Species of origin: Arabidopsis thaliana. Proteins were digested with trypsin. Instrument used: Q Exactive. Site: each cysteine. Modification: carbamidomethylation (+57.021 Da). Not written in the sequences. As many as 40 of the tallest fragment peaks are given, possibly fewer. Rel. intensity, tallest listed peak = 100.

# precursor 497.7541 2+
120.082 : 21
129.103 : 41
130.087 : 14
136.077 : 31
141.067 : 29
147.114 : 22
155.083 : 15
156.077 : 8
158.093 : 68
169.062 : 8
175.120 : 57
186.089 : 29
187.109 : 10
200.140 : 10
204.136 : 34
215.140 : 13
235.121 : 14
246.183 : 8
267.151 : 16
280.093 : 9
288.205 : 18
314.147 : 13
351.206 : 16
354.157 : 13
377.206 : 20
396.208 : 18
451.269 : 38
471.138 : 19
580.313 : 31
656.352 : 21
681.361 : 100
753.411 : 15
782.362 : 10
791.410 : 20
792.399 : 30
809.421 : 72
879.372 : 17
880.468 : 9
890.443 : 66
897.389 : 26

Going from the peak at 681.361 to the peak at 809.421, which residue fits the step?
The difference is 128.060, which corresponds to glutamine (Q), residue mass 128.059.

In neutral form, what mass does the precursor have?
993.494 Da = 2 × (m/z − 1.00728).

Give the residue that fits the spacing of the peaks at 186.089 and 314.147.
With a residue mass of 128.059, glutamine (Q) matches the gap of 128.058.

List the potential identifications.
NAQTEYLR
Confidence: 0.99

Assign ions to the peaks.
Y immonium: 136.077
a2: 158.093
b2-NH3: 169.062
y1: 175.120
b2: 186.089
y2: 288.205
b3: 314.147
y6-H2O++: 396.208
y3: 451.269
y4: 580.313
y5: 681.361
y6-H2O: 791.410
y6-NH3: 792.399
y6: 809.421

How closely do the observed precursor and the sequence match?
We calculate m/z 497.7513, so the error is +5.7 ppm.

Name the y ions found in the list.
y1, y2, y3, y4, y5 and y6.

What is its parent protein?
Indole-3-acetic acid-amido synthetase GH3.15 (GH3.15, Q8GZ29), residues 39 to 46; number of other genes with the same peptide: 3.